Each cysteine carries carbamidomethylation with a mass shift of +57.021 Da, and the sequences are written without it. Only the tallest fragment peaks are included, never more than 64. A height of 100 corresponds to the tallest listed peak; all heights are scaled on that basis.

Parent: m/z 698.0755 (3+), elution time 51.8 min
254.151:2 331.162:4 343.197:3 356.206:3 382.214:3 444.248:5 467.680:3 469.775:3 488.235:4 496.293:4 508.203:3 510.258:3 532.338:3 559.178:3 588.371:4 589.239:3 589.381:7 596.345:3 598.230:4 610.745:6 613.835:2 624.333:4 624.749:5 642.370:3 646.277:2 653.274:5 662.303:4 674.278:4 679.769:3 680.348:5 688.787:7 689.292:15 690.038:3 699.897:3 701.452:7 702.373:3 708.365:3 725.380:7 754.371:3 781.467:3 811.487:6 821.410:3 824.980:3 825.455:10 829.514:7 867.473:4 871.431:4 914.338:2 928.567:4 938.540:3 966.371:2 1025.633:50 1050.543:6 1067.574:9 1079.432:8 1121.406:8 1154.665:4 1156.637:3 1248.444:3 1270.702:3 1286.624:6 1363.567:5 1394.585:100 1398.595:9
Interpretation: TGAITPVANLEPVQLAGTIVK
Certainty: probable
Competing matches: nothing close
Chemical formula: C94H162N24O29; Error: +5.1 ppm; Share of listed intensity explained: 28%; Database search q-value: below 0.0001; Precursor neutral mass: 2091.205 Da
Peak assignments:
ion	m/z
b4	343.20
b5	444.25
y6	588.37
internal PVANLE	624.33
y7	701.45
y16++	824.98
b9	825.46
y8	829.51
y9	928.57
b10	938.54
y10	1025.63
b11-NH3	1050.54
b11	1067.57
y11	1154.67

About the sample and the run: Sample from Flavobacterium johnsoniae. Proteins were digested with trypsin. Instrument of acquisition: timsTOF Pro.